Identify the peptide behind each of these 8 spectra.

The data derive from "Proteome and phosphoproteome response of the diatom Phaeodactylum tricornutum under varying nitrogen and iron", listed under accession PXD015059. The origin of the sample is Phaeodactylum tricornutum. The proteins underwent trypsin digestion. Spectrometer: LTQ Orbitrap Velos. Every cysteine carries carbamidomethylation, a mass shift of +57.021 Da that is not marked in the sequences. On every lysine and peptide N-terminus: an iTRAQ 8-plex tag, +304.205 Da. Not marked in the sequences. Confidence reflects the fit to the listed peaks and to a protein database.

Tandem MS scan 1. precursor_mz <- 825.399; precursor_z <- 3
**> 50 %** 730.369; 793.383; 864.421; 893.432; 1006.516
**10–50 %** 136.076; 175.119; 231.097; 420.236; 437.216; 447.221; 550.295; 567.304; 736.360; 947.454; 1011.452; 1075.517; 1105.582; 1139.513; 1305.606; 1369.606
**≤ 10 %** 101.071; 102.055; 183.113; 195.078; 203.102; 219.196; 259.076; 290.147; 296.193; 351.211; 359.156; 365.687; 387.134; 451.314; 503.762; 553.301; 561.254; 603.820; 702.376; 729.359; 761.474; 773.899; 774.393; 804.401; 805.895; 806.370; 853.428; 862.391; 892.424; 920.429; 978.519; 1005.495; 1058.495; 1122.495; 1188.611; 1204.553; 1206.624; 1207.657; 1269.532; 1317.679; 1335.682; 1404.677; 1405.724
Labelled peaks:
101.071,immonium Q
102.055,immonium E
136.076,immonium Y
175.119,y1
203.102,int(TE-CO)
231.097,int(TE)
290.147,y2
359.156,int(TEQ)
420.236,b1
437.216,y3
447.221,int(GELF)
550.295,y4
561.254,y10-H2O^2
567.304,b2
702.376,a3
730.369,b3
736.360,y6
793.383,y7
864.421,y8
893.432,b4
947.454,y9-CH4SO
978.519,a5
1006.516,b5
1011.452,y9
1075.517,y10-CH4SO
1105.582,b6
1122.495,y10-NH3
1139.513,y10
1188.611,b7-H2O
1204.553,y11-CH4SO
1206.624,b7
1305.606,y12-CH4SO
1317.679,b8-H2O
1335.682,b8
1369.606,y12
1404.677,y13-CH4SO
Putative peptide: DFYYLVTEQM[Oxidation]AGGELFDR
Estimated probability: 99%
Mods: oxidation on M10 | Explained intensity: 86% | Cleavages seen: 16 of 17 | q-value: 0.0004 | From protein: non-specific serine/threonine protein kinase (PTTT1_LOCUS46701, A0A8J9SF17)

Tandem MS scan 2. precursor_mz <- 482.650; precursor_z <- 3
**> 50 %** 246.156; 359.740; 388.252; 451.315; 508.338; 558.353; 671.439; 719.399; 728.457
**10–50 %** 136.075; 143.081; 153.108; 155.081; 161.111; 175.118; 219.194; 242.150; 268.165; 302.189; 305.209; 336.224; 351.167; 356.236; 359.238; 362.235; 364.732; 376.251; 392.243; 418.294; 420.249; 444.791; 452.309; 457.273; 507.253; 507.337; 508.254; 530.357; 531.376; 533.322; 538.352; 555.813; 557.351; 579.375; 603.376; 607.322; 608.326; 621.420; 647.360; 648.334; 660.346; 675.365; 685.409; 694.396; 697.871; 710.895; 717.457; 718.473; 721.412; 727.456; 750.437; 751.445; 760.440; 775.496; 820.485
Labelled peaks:
155.081,int(GP)
246.156,y2-NH3^2
268.165,int(IGP)
305.209,intact tag
359.740,y4^2
362.235,b1
388.252,y5^2
444.791,y6^2
451.315,y1
508.338,y2
530.357,a3
558.353,b3
621.420,y3
671.439,b4
718.473,y4
728.457,b5
775.496,y5
Putative peptide: GPVIGPLGK
Estimated probability: 99%
Mods: only the fixed ones | Explained intensity: 47% | Cleavages seen: 7 of 8 | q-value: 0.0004 | From protein: Uncharacterized protein (PHATRDRAFT_46303, B7G0S2)

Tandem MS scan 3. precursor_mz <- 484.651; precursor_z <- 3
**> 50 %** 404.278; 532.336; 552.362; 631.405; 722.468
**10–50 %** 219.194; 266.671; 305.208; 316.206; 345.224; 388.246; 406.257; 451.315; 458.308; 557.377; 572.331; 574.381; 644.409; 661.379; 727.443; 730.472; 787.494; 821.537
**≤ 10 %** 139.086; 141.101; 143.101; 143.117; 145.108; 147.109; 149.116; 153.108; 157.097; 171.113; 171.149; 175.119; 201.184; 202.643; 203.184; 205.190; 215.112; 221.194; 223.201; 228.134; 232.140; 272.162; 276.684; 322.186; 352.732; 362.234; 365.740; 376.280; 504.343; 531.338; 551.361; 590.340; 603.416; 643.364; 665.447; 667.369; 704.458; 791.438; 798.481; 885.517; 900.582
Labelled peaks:
143.117,int(GL-CO)
157.097,int(VG)
171.113,int(GL)
228.134,int(QV)
276.684,y2^2
352.732,y4-H2O^2
376.280,a1
404.278,b1
451.315,y1
504.343,a2
532.336,b2
552.362,y2
603.416,a3
631.405,b3
665.447,y3
704.458,y4-H2O
722.468,y4
730.472,b4
787.494,b5
821.537,y5
900.582,b6
Putative peptide: VQVVGLTK
Estimated probability: 99%
Mods: only the fixed ones | Explained intensity: 55% | Cleavages seen: 7 of 7 | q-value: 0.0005 | From protein: Importin N-terminal domain-containing protein (PHATRDRAFT_21667, B7G3I0)

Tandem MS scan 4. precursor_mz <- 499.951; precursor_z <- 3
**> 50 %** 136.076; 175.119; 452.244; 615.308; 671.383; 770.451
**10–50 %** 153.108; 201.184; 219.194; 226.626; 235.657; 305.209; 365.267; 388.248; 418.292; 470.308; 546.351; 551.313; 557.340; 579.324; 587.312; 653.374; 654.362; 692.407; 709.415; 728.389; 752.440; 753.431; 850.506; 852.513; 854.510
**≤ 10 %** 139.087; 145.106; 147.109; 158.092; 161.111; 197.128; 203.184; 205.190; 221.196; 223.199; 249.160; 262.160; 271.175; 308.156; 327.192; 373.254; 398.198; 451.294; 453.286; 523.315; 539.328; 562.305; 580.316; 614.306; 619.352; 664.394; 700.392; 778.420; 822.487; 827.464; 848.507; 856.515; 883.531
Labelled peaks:
136.076,immonium Y
158.092,y1-NH3
175.119,y1
197.128,int(PV)
235.657,y4^2
327.192,y6-H2O^2
373.254,y3
452.244,b1
453.286,y4-NH3
470.308,y4
539.328,y5-H2O
551.313,b2-CH4SO
557.340,y5
587.312,a2
615.308,b2
653.374,y6-H2O
654.362,y6-NH3
664.394,b3-CH4SO
671.383,y6
700.392,a3
728.389,b3
752.440,y7-H2O
753.431,y7-NH3
770.451,y7
827.464,b4
883.531,y8
Putative peptide: M[Oxidation]YLVNSPVVR
Estimated probability: 99%
Mods: oxidation on M1 | Explained intensity: 65% | Cleavages seen: 8 of 9 | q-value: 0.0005 | From protein: isoleucine--tRNA ligase (PTTT1_LOCUS22731, A0A8J9X4S7)

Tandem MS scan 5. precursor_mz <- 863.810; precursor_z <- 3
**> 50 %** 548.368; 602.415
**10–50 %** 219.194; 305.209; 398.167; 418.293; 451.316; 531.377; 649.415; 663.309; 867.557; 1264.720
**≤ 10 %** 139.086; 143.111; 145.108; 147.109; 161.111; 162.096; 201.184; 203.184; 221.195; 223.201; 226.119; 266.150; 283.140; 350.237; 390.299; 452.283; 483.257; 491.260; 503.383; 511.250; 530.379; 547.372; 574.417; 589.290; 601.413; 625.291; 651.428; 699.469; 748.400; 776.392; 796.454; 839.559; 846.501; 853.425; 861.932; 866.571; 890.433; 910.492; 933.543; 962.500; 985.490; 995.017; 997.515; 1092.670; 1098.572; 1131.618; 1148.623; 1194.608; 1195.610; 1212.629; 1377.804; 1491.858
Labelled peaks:
226.119,int(PQ)
266.150,int(APP)
283.140,int(PQG)
305.209,intact tag
390.299,a1
398.167,int(PQGD)
418.293,b1
451.316,y1
491.260,int(PPAPQ)
503.383,a2
511.250,int(PQGDI)
531.377,b2
548.368,y2
574.417,a3
602.415,b3
625.291,int(PQGDIN)
649.415,y3
699.469,b4
796.454,y4
839.559,a6
846.501,y5-CH4SO
853.425,y13-NH3^2
861.932,y13^2
867.557,b6
910.492,y5
985.490,y16-H2O^2
997.515,y6
1092.670,b8
1098.572,y7
1148.623,y8-CH4SO
1194.608,y8-H2O
1195.610,y8-H2O M+1
1212.629,y8
1264.720,b10
1377.804,b11
1491.858,b12
Putative peptide: LLAPPAPQGDINTSNM[Oxidation]TPK
Estimated probability: 99%
Mods: oxidation on M16 | Explained intensity: 76% | Cleavages seen: 15 of 18 | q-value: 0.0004 | From protein: Bifunctional lysine-specific demethylase and histidyl-hydroxylase (PTTT1_LOCUS7846, A0A8J9SX23)

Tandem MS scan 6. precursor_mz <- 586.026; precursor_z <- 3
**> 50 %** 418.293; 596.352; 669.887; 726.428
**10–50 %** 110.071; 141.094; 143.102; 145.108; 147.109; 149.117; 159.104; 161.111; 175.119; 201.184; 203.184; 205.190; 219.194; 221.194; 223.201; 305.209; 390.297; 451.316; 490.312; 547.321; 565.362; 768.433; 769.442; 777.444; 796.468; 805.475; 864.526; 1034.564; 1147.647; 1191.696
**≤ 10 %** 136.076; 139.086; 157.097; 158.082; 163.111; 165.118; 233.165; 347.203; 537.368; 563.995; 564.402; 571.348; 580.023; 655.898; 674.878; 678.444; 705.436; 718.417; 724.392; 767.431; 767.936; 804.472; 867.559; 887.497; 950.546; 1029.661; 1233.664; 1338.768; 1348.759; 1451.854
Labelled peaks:
175.119,y1
347.203,y3
390.297,a1
418.293,b1
490.312,y6^2
537.368,a2
547.321,y5
565.362,b2
580.023,p-H2O^3
596.352,y8^2
655.898,b6^2
669.887,y9^2
705.436,b7^2
777.444,b4
1191.696,y8
1338.768,y9
Putative peptide: IFPDKTVTAR
Estimated probability: 99%
Mods: only the fixed ones | Explained intensity: 37% | Cleavages seen: 7 of 9 | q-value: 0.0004 | From protein: Large ribosomal subunit protein uL16c (rpl16, A0T0I6)

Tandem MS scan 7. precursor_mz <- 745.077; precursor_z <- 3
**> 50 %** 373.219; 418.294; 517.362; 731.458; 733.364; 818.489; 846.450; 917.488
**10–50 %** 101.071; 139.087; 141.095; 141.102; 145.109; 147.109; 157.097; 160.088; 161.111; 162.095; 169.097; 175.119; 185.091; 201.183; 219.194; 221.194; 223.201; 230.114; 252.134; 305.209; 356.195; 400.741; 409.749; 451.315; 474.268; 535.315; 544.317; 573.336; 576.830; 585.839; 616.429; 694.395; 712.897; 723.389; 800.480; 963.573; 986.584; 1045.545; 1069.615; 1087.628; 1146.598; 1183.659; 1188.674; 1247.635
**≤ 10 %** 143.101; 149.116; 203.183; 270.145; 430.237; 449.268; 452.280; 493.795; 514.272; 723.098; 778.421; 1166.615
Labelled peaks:
101.071,immonium Q
141.102,int(PA-CO)
157.097,int(SP-CO)
169.097,int(PA)
175.119,y1
185.091,int(SP)
230.114,int(TQ)
252.134,int(PAT-H2O)
270.145,int(PAT)
356.195,y3-NH3
373.219,y3
418.294,b1
474.268,y4
514.272,y9-H2O^2
517.362,b2
573.336,y5
616.429,b3
731.458,b4
733.364,y6
800.480,b5-H2O
818.489,b5
846.450,y7
917.488,y8
986.584,b7
1045.545,y9
1069.615,b8-H2O
1087.628,b8
1146.598,y10
1188.674,b9
1247.635,y11
Putative peptide: IVVDSPATTQALCVTPTR
Estimated probability: 99%
Mods: only the fixed ones | Explained intensity: 67% | Cleavages seen: 15 of 17 | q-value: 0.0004 | From protein: RNA helicase (PTTT1_LOCUS40866, A0A8J9TUN7)

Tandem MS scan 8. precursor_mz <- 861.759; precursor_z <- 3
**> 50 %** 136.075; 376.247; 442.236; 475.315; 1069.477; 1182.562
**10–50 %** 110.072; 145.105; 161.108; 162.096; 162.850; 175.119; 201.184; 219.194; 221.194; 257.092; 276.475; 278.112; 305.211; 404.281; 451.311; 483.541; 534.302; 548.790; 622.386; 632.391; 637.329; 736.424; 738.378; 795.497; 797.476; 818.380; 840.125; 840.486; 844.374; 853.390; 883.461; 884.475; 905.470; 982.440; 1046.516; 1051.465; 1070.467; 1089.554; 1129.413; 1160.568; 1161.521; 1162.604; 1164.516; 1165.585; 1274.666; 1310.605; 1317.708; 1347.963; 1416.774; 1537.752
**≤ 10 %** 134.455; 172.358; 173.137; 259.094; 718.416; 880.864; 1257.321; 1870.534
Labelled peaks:
136.075,immonium Y
175.119,y1
278.112,int(YN)
305.211,intact tag
376.247,b1
475.315,b2
534.302,y4-H2O
622.386,b3
718.416,b4-H2O
736.424,b4
738.378,y6
853.390,y7
883.461,b5
982.440,y8
1046.516,b6
1051.465,y9-H2O
1069.477,y9
1160.568,b7
1182.562,y10
1310.605,y11
1537.752,y13
Putative peptide: AVFNM[Oxidation]YNLQLSEDGETYIR
Estimated probability: 99%
Mods: oxidation on M5 | Explained intensity: 53% | Cleavages seen: 14 of 18 | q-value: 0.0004 | From protein: SET domain-containing protein (PHATRDRAFT_42590, B7FNU8)